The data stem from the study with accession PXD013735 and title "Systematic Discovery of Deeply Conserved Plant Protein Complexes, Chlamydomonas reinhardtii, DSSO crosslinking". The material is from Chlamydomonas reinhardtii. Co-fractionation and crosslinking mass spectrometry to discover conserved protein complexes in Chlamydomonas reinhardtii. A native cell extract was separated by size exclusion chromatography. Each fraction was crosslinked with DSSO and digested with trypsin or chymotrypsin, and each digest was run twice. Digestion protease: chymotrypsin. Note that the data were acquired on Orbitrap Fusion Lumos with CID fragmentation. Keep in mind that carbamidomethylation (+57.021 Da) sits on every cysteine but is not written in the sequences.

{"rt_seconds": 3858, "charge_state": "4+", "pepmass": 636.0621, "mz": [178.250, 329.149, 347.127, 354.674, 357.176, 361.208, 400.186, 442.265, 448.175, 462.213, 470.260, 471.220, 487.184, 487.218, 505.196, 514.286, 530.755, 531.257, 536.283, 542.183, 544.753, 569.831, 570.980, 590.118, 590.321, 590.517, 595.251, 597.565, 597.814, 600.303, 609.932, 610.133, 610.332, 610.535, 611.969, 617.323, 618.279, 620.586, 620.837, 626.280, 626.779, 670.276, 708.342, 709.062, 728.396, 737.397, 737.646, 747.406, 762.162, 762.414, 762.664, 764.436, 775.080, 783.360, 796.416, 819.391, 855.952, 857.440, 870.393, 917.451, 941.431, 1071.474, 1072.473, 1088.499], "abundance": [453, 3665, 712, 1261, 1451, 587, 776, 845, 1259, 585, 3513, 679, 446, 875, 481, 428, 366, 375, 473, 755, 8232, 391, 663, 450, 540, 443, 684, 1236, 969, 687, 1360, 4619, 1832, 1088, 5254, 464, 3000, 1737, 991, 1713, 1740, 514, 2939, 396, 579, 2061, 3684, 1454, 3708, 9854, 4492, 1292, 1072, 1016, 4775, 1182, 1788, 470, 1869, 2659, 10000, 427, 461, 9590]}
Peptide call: none found